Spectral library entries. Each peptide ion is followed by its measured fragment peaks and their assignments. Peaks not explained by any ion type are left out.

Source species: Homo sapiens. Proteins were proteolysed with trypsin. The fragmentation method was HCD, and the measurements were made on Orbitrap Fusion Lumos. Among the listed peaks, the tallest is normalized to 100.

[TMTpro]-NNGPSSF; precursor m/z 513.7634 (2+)
120.081 = 25% "imm. F";
155.082 = 2% "internal GP";
157.097 = 7% "internal PS-CO";
166.086 = 34% "y_1";
167.082 = 7% "internal PS-H2O";
185.092 = 5% "internal PS";
224.103 = 5% "internal GPS-H2O";
235.108 = 8% "y_2-H2O";
242.114 = 2% "internal GPS";
253.118 = 30% "y_2";
305.215 = 8% "tag ion";
419.258 = 50% "b_1";
437.203 = 6% "y_4";
505.306 = 6% "a_2";
516.274 = 3% "b_2-NH3";
533.301 = 30% "b_2";
562.327 = 8% "a_3";
572.312 = 14% "b_3-H2O";
573.296 = 24% "b_3-NH3";
590.322 = 100% "b_3";
687.374 = 3% "b_4";
746.412 = 11% "a_5";
756.396 = 12% "b_5-H2O";
757.383 = 5% "b_5-NH3";
774.407 = 16% "b_5";
833.443 = 3% "a_6";
843.428 = 5% "b_6-H2O";
844.415 = 3% "b_6-NH3";
861.439 = 3% "b_6"
Chance of being right: 99%

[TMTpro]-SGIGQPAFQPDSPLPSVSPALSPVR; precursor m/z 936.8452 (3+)
120.081 = 14% "imm. F";
141.102 = 8% "internal PA-CO";
169.097 = 14% "internal PA";
175.119 = 3% "y_1";
185.092 = 6% "internal SP";
186.087 = 5% "internal GQ";
213.087 = 6% "internal PD";
276.134 = 6% "internal FQ";
282.108 = 4% "internal PDS-H2O";
300.119 = 16% "internal PDS";
316.165 = 7% "internal PAF";
371.192 = 4% "internal PSVS";
371.240 = 6% "y_3";
392.247 = 5% "b_1";
444.224 = 16% "internal QPAF";
449.268 = 7% "b_2";
458.269 = 10% "y_4";
510.256 = 7% "internal PDSPL";
534.358 = 5% "a_3";
555.319 = 7% "y_11²⁺";
562.353 = 24% "b_3";
619.374 = 12% "b_4";
719.438 = 14% "a_5";
739.446 = 18% "y_7";
747.433 = 100% "b_5";
826.478 = 26% "y_8";
864.967 = 4% "y_17-H2O²⁺";
865.469 = 5% "y_17-H2O²⁺ 13C";
887.527 = 4% "a_7";
915.523 = 25% "b_7";
925.546 = 5% "y_9";
1012.579 = 6% "y_10";
1034.596 = 6% "a_8";
1062.591 = 19% "b_8";
1092.614 = 3% "y_11-NH3";
1109.630 = 85% "y_11";
1162.654 = 4% "a_9";
1190.649 = 28% "b_9";
1222.715 = 6% "y_12";
1319.768 = 28% "y_13";
1406.800 = 21% "y_14";
1521.826 = 4% "y_15";
1522.829 = 5% "y_15 13C";
1600.870 = 4% "y_16-H2O";
1618.879 = 45% "y_16";
1619.882 = 57% "y_16 13C"
Chance of being right: 99%

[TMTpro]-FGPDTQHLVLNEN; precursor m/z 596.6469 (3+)
110.071 = 35% "imm. H";
223.155 = 3% "internal HL-CO";
228.134 = 2% "internal LN";
244.093 = 17% "y_2-H2O";
251.150 = 4% "internal HL";
262.103 = 2% "y_2";
305.214 = 3% "tag ion";
350.219 = 3% "internal HLV";
359.120 = 3% "y_3-NH3";
452.283 = 10% "b_1";
509.305 = 15% "b_2";
535.273 = 7% "b_7-H2O²⁺";
535.767 = 4% "b_7-NH3²⁺";
544.278 = 100% "b_7²⁺";
591.814 = 3% "b_8-H2O²⁺";
600.820 = 61% "b_8²⁺";
650.355 = 35% "b_9²⁺";
706.896 = 7% "b_10²⁺";
721.384 = 15% "b_4";
763.918 = 5% "b_11²⁺";
822.431 = 7% "b_5";
922.495 = 5% "a_6";
932.479 = 6% "b_6-H2O";
950.490 = 69% "b_6";
1087.547 = 4% "b_7"
Chance of being right: 99%

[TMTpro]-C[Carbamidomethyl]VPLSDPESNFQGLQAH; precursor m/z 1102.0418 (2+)
110.071 = 14% "imm. H";
156.077 = 47% "y_1";
209.103 = 5% "y_2-H2O";
227.114 = 23% "y_2";
299.171 = 6% "internal QGL";
305.215 = 9% "tag ion";
337.162 = 7% "y_3-H2O";
338.146 = 12% "y_3-NH3";
355.173 = 11% "y_3";
413.203 = 5% "internal PLSD";
428.177 = 5% "internal PESN";
437.251 = 7% "a_1";
465.245 = 57% "b_1";
525.278 = 19% "y_5";
536.319 = 24% "a_2";
564.314 = 78% "b_2";
575.246 = 6% "internal PESNF";
636.309 = 10% "y_6-NH3";
653.336 = 4% "y_6";
703.307 = 6% "internal PESNFQ";
746.456 = 7% "a_4";
774.450 = 27% "b_4";
800.405 = 7% "y_7";
861.482 = 17% "b_5";
914.446 = 6% "y_8";
958.498 = 5% "b_6-H2O";
976.509 = 100% "b_6";
1001.475 = 13% "y_9";
1093.531 = 5% "prec-NH3²⁺";
1202.602 = 10% "b_8";
1209.566 = 4% "y_11-H2O";
1210.550 = 9% "y_11-NH3";
1227.574 = 48% "y_11";
1289.634 = 7% "b_9";
1403.679 = 10% "b_10";
1429.630 = 5% "y_13";
1550.746 = 7% "b_11";
1639.764 = 16% "y_15";
1678.800 = 7% "b_12";
1735.824 = 5% "b_13"
Chance of being right: 99%

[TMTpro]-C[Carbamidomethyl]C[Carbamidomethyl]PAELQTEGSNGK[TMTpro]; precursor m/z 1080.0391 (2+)
305.214 = 30% "tag ion";
451.319 = 21% "y_1";
465.245 = 60% "b_1";
508.342 = 57% "y_2";
597.280 = 19% "a_2";
622.385 = 33% "y_3";
625.277 = 78% "b_2";
709.419 = 22% "y_4";
766.438 = 88% "y_5";
793.368 = 21% "b_4";
895.477 = 37% "y_6";
922.408 = 100% "b_5";
996.528 = 54% "y_7";
1035.493 = 61% "b_6";
1071.035 = 25% "prec-H2O²⁺";
1071.521 = 52% "prec-NH3²⁺";
1124.586 = 21% "y_8";
1163.548 = 46% "b_7";
1237.671 = 54% "y_9";
1264.599 = 22% "b_8";
1393.641 = 28% "b_9";
1534.805 = 55% "y_12"
Chance of being right: 99%